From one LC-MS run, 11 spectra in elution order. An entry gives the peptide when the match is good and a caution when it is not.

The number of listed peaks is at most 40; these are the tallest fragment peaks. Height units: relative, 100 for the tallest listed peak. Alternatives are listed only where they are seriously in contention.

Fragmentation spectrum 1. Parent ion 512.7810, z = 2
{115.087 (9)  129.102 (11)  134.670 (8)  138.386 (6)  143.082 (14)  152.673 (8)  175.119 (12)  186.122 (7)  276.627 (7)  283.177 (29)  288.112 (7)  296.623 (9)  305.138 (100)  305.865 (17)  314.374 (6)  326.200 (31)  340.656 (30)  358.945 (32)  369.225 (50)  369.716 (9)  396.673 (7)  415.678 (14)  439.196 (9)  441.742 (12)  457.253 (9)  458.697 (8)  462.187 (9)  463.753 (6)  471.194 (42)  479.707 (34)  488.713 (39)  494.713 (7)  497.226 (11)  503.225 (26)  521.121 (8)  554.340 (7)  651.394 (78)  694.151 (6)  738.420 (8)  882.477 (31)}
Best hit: AAGSSPGKPPR (99%)
Mass error: +1.3 ppm | Share of listed intensity explained: 38% | Cleavages seen: 6 of 10 | Organism: Homo sapiens | Measured neutral mass: 1023.547 Da | Specificity: one end was not made by the enzyme | Stretches of unproven order: G3-S4, G7-K8
Fragment assignments:
* 651.39 = y_6
* 369.23 = y_3
* 326.20 = y_6^2+
* 882.48 = y_9
* 283.18 = int PGK
* 143.08 = b_2
* 441.74 = y_9^2+
* 175.12 = y_1
* 369.72 = y_7^2+
* 115.09 = a_2
* 738.42 = y_7
* 554.34 = y_5

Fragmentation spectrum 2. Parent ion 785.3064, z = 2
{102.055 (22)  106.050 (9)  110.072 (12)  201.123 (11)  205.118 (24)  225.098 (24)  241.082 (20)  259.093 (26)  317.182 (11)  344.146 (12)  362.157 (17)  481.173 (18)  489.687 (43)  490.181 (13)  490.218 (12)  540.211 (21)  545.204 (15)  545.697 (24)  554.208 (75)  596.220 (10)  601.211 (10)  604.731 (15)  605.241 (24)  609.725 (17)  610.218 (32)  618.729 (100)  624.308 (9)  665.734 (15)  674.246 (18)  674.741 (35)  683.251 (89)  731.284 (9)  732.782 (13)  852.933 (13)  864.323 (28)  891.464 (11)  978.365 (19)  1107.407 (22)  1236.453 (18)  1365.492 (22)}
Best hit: SHHQDGSDNEEEVS (99%)
Mass error: +0.5 ppm | Share of listed intensity explained: 85% | Cleavages seen: 10 of 13 | Organism: Homo sapiens | Measured neutral mass: 1568.598 Da | Specificity: one end was not made by the enzyme | Stretches of unproven order: S1-H2, G6-D8
Fragment assignments:
* 618.73 = b_11^2+
* 683.25 = b_12^2+
* 554.21 = b_10^2+
* 489.69 = b_9^2+
* 674.74 = b_12-17^2+
* 610.22 = b_11-17^2+
* 864.32 = b_8
* 259.09 = int EE
* 545.70 = b_10-17^2+
* 605.24 = b_5
* 205.12 = y_2
* 225.10 = b_2
* 1107.41 = b_10
* 1365.49 = b_12
* 102.06 = imm E
* 241.08 = int EE-18
* 978.37 = b_9
* 674.25 = b_12-18^2+
* 481.17 = b_9-17^2+
* 1236.45 = b_11
* 609.73 = b_11-18^2+
* 362.16 = b_3
* 545.20 = b_10-18^2+
* 732.78 = b_13^2+
* 110.07 = imm H
* 490.22 = b_4
* 344.15 = b_3-18
* 731.28 = b_7-18
* 106.05 = y_1

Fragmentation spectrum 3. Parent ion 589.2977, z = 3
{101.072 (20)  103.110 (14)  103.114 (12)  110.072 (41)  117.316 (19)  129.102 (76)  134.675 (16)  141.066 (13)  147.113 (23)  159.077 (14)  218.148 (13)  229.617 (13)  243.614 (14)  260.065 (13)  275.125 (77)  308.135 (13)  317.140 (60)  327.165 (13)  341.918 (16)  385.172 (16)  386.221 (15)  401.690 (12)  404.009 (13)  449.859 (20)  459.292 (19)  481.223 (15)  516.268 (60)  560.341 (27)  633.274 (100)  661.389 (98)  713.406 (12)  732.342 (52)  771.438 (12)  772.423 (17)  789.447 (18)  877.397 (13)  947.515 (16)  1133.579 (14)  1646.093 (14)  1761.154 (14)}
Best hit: HHQTEVSGTQTTAQLK (99%)
Mass error: -2.4 ppm | Share of listed intensity explained: 70% | Cleavages seen: 9 of 15 | Organism: Homo sapiens | Measured neutral mass: 1764.871 Da | Specificity: one end was not made by the enzyme | Stretches of unproven order: Q3-E5, G8-T9, A13-L15
Fragment assignments:
* 633.27 = b_5
* 661.39 = y_6
* 275.13 = b_2
* 129.10 = y_1-18
* 317.14 = b_5^2+
* 732.34 = b_6
* 110.07 = imm H
* 560.34 = y_5
* 147.11 = y_1
* 101.07 = imm Q
* 459.29 = y_4
* 789.45 = y_7
* 772.42 = y_7-17
* 947.52 = y_9
* 385.17 = b_3-18
* 386.22 = y_7-18^2+
* 159.08 = int GT
* 243.61 = b_4-18^2+
* 308.14 = b_5-18^2+
* 141.07 = int GT-18
* 771.44 = y_7-18

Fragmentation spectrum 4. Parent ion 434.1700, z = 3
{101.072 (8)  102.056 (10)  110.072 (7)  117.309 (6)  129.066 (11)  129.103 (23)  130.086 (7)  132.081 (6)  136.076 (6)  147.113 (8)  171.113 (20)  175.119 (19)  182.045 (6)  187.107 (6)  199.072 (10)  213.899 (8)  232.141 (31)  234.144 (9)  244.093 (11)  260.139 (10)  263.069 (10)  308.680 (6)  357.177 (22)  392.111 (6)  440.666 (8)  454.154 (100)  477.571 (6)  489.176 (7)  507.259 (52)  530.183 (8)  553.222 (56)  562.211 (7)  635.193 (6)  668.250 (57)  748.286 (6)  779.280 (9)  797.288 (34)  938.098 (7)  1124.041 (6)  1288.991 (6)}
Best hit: LGADM[+15.9949]EDVC[+119.0041]GR (40%)
Measured neutral mass: 1299.488 Da
Fragment assignments:
* 454.15 = y_3
* 668.25 = y_5
* 553.22 = y_4
* 797.29 = y_6
* 232.14 = y_2
* 357.18 = b_4
* 171.11 = b_2
* 175.12 = y_1
* 244.09 = int GAD
* 129.07 = int GA
* 263.07 = int DM[+15.9949]
* 102.06 = imm E
* 779.28 = y_6-18
* 101.07 = int GA-28
* 530.18 = y_8^2+
* 392.11 = int DM[+15.9949]E
* 748.29 = b_7

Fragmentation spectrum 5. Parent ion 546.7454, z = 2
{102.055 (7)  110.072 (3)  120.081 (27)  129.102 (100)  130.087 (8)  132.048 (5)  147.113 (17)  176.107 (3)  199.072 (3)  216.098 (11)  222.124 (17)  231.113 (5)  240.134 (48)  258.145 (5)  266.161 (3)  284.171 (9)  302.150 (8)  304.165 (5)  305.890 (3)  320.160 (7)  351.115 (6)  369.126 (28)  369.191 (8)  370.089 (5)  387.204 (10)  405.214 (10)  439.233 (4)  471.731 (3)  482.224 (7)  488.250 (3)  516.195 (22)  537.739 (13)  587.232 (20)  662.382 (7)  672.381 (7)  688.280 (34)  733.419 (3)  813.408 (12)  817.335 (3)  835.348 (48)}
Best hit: EKFTAFC[+119.0041]K (40%)
Measured neutral mass: 1091.476 Da
Fragment assignments:
* 129.10 = y_1-18
* 240.13 = b_2-18
* 835.35 = y_6
* 688.28 = y_5
* 369.13 = y_2
* 120.08 = imm F
* 516.20 = y_3
* 587.23 = y_4
* 147.11 = y_1
* 537.74 = parent-18^2+
* 405.21 = b_3
* 387.20 = b_3-18
* 130.09 = y_1-17
* 302.15 = int FTA-18
* 102.06 = a_1
* 320.16 = int FTA
* 482.22 = y_7^2+
* 351.12 = y_2-18
* 258.15 = b_2
* 370.09 = int FC[+119.0041]
* 817.34 = y_6-18
* 488.25 = b_4-18

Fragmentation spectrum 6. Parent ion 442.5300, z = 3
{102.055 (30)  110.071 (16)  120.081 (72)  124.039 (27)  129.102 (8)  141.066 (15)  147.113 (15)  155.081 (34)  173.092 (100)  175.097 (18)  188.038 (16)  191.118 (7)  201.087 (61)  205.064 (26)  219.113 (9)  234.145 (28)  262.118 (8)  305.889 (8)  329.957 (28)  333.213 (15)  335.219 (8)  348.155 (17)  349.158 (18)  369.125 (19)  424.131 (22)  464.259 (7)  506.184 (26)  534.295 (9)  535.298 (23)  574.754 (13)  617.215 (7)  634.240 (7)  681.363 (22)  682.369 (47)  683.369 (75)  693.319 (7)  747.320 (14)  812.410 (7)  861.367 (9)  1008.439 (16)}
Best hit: LGM[+15.9949]FNIQHC[+119.0041]K (40%)
Measured neutral mass: 1324.568 Da
Fragment assignments:
* 120.08 = imm F
* 506.18 = y_3
* 369.13 = y_2
* 110.07 = imm H
* 1008.44 = y_7
* 147.11 = y_1
* 747.32 = y_5
* 861.37 = y_6
* 129.10 = y_1-18
* 617.22 = y_4-17
* 634.24 = y_4

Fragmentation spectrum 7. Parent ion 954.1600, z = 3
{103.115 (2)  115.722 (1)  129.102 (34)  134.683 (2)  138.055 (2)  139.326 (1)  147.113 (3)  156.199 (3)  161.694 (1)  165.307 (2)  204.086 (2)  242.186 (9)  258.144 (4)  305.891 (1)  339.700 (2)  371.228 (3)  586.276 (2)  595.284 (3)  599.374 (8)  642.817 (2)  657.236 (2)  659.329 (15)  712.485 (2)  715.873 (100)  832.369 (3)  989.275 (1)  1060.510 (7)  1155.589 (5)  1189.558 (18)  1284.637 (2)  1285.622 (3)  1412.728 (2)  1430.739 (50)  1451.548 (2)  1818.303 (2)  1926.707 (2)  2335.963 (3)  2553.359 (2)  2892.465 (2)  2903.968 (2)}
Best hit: no confident match
Measured neutral mass: 2859.458 Da

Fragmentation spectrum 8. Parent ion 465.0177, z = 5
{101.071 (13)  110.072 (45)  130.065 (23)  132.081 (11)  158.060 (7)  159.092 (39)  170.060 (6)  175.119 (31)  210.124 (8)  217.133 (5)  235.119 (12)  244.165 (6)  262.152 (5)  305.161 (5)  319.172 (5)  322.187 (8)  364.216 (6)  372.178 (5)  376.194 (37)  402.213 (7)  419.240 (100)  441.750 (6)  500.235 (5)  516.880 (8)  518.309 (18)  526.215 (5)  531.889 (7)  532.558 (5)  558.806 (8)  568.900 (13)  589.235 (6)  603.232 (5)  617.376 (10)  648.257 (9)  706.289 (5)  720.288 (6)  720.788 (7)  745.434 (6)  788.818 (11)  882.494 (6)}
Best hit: WCGGSRSGSCAH[+15.9949]PHHQVVPFR (20%); else W[+15.9949]CGGSRSGSCAHPHHQVVPFR (15%)
Measured neutral mass: 2320.052 Da
Fragment assignments (top candidate):
* 419.24 = y_3
* 110.07 = imm H
* 159.09 = imm W
* 175.12 = y_1
* 518.31 = y_4
* 101.07 = imm Q
* 568.90 = b_16^3+
* 235.12 = int PH
* 788.82 = b_15^2+
* 617.38 = y_5
* 210.12 = y_3^2+
* 322.19 = y_2
* 558.81 = y_9^2+
* 402.21 = y_3-17
* 720.79 = b_14^2+ isotope
* 441.75 = y_7^2+
* 720.29 = b_14^2+
* 745.43 = y_6
* 882.49 = y_7
* 526.22 = b_15^3+
* 305.16 = y_2-17
* 500.24 = int PHHQ
* 603.23 = b_12^2+
* 372.18 = int PHH

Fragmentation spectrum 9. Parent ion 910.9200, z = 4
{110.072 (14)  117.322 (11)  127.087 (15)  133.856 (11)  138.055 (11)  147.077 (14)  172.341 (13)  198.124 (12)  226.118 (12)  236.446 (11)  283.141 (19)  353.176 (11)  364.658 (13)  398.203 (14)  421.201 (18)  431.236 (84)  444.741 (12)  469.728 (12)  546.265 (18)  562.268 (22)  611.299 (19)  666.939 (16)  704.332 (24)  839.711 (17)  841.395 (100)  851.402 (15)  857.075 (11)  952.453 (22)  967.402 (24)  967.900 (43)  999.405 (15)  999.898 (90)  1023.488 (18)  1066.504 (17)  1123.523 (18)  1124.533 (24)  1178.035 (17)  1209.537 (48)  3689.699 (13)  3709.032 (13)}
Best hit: DHSHGPPLPQGPPPLLPM[+15.9949]SCSSCQHATFGTN[+0.9840]GAQR picked at isotope +1 (90%)
Organism: Homo sapiens | Measured neutral mass: 3639.651 Da (M+1 peak)
Fragment assignments:
* 841.40 = b_8
* 431.24 = y_4
* 1124.53 = b_11 isotope
* 704.33 = y_7
* 952.45 = y_9
* 562.27 = b_11^2+
* 283.14 = int PQG
* 1123.52 = b_11
* 421.20 = b_8^2+
* 1023.49 = y_10
* 546.27 = y_5
* 1066.50 = b_10
* 839.71 = y_24^3+
* 851.40 = y_8
* 110.07 = imm H
* 364.66 = b_7^2+
* 226.12 = int PQ
* 469.73 = b_9^2+
* 198.12 = int PQ-28

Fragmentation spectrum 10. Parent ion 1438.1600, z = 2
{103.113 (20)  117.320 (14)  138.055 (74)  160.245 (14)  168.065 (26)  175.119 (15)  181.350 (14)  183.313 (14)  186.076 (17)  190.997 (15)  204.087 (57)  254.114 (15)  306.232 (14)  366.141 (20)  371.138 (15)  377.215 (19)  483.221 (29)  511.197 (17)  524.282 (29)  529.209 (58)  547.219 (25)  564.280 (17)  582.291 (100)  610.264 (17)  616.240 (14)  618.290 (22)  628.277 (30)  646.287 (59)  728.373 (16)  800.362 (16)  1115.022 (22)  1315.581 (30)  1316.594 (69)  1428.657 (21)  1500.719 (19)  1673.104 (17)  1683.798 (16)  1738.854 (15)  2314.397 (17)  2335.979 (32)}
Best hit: M(+15.99)GPSSAVPGDSMQLAITGGN(+0.98)EEGFFTTR picked at isotope +1 (50%); else M(+15.99)GPSSAVPGDSMQLAITGGNEEGFFTTR picked at isotope +2 (35%); else M(+15.99)GPSSAVPGDSMQ(+0.98)LAITGGNEEGFFTTR picked at isotope +1 (5%)
Organism: Homo sapiens | Measured neutral mass: 2874.305 Da (M+1 peak)
Fragment assignments (top candidate):
* 582.29 = b_7-64
* 646.29 = b_7
* 529.21 = b_6-18
* 628.28 = b_7-18
* 483.22 = b_6-64
* 524.28 = y_4
* 547.22 = b_6
* 618.29 = a_7
* 1428.66 = parent-18^2+
* 377.22 = y_3
* 800.36 = b_9
* 728.37 = y_6
* 175.12 = y_1
* 371.14 = b_4-18
* 616.24 = int PGDSMQ

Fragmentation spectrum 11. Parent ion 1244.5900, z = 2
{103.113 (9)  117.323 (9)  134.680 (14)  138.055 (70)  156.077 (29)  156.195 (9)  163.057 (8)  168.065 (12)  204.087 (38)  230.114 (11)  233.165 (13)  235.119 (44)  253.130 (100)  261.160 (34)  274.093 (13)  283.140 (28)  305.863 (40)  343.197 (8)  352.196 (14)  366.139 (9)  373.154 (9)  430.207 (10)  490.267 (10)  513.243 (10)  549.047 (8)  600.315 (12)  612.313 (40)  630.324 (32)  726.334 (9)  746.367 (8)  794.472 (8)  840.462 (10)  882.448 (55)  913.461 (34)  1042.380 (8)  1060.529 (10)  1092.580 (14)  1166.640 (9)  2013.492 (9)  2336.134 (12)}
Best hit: FITQWGEESSGSSPLPGQFTVPH (90%)
Mass error: -2.1 ppm | Share of listed intensity explained: 49% | Cleavages seen: 8 of 22 | Organism: Homo sapiens | Measured neutral mass: 2487.165 Da | Specificity: one end was not made by the enzyme | Stretches of unproven order: F1-I2, T3-Q4, W5-S13, P14-L15, P16-Q18, F19-T20
Fragment assignments:
* 253.13 = y_2
* 882.45 = y_8
* 235.12 = y_2-18
* 261.16 = b_2
* 630.32 = int PGQFTV
* 156.08 = y_1
* 283.14 = int PGQ
* 1092.58 = y_10
* 352.20 = y_3
* 233.17 = a_2
* 600.32 = y_5
* 430.21 = int PGQF
* 490.27 = b_4
* 343.20 = int ITQ

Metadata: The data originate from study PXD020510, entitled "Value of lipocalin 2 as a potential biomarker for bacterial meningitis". The biological source of the sample is Homo sapiens. Experimental condition: material: cerebrospinal fluid. Protease: trypsin. For these measurements the instrument was Q Exactive HF.